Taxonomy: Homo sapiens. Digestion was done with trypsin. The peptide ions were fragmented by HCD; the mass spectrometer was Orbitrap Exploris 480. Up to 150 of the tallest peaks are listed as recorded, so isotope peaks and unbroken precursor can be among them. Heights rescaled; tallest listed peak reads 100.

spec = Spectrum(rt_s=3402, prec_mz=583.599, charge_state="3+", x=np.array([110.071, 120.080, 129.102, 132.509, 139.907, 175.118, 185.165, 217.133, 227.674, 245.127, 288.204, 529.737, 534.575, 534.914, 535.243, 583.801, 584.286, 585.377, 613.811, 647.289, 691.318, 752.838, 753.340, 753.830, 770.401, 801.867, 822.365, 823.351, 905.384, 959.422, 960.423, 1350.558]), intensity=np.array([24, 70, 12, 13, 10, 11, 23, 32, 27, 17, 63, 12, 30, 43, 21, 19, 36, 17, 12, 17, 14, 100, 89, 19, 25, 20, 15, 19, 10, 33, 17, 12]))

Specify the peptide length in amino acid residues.
Residue count: 14.

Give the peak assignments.
imm(H) = 110.071; imm(F) = 120.080; y1+ = 175.118; a2+ = 217.133; b2+ = 245.127; y2+ = 288.204; b9++ = 529.737; y13+++ = 534.575; y13+++ iso1 = 534.914; b6+ = 691.318; y12++ = 752.838; y12++ iso1 = 753.340; y6+ = 822.365; y7+ = 959.422; y7+ iso1 = 960.423

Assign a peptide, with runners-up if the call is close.
  FPPDSFVHMC(cam)QDLR	firm, 99%